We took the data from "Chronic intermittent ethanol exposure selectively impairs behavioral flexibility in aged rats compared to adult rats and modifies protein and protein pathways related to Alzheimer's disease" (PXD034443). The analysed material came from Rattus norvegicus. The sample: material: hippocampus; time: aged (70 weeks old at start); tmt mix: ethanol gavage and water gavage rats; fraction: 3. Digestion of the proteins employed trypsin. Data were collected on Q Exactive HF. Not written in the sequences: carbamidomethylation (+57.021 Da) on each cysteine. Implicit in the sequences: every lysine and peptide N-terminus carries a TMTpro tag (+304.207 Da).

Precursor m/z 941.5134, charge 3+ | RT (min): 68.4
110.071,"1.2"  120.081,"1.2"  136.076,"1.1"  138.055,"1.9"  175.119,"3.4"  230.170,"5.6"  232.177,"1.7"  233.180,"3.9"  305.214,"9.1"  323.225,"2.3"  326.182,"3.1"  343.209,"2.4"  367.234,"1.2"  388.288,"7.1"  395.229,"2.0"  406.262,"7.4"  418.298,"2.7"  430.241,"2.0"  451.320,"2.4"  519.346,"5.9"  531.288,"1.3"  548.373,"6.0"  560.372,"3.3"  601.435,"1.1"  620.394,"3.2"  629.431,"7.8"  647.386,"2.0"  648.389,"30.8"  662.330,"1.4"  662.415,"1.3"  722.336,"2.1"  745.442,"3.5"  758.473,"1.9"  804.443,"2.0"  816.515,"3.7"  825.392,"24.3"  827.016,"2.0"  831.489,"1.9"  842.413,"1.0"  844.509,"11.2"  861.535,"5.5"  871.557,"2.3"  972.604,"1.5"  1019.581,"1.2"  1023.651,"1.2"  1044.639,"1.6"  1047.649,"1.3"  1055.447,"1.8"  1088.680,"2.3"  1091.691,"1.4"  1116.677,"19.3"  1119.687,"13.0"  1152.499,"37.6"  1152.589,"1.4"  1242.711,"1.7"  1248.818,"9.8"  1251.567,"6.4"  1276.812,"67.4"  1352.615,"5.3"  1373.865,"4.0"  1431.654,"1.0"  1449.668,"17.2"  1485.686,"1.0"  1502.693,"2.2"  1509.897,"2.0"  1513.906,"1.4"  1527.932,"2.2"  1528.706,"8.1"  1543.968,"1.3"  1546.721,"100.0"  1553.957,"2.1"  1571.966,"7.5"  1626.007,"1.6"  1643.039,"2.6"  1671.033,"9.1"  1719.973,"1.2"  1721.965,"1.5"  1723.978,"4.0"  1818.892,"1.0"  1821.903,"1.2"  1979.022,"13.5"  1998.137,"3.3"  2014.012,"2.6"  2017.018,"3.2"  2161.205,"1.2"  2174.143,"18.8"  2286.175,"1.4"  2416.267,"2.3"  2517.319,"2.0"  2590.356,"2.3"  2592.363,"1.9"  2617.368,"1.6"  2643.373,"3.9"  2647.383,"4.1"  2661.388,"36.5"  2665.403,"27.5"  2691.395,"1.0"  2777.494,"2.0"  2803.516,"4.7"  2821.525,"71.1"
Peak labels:
  1546.721 y14
  1276.812 b6
  1152.499 y10
  648.389 b3
  825.392 y7
  1449.668 y13
  1979.022 y15
  844.509 b5
  1248.818 a6
  305.214 tag ion
  1671.033 b10
  1528.706 y14-H2O
  629.431 internal-PVK
  1571.966 b9
  406.262 b1
  1251.567 y11
  519.346 b2
  1352.615 y12
  1373.865 b7
  816.515 a5
  745.442 b4
  175.119 y1
  1998.137 b13
  620.394 a3
  326.182 y3-NH3
  1643.039 a10
  343.209 y3
  1553.957 b9-H2O
  827.016 b10-H2O++
  395.229 internal-PPTV
  430.241 y4
  758.473 internal-EPVK
  1055.447 y9
  1152.589 y18++
  2286.175 y18-H2O
  662.330 y6
  531.288 y5
  1543.968 a9
  2161.205 b14
  136.076 Imm-Y
  1431.654 y13-H2O
Peptide candidates: {"TLEPVKPPTVPN[+0.9840]DYMTSPAR": 0.95}
Theoretical neutral mass: 2821.5181 Da | Mass error: +0.1 ppm | Matched intensity: 58% | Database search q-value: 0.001 | From protein: Abl interactor 1 (Abi1, Q9QZM5) | Residues: 195-214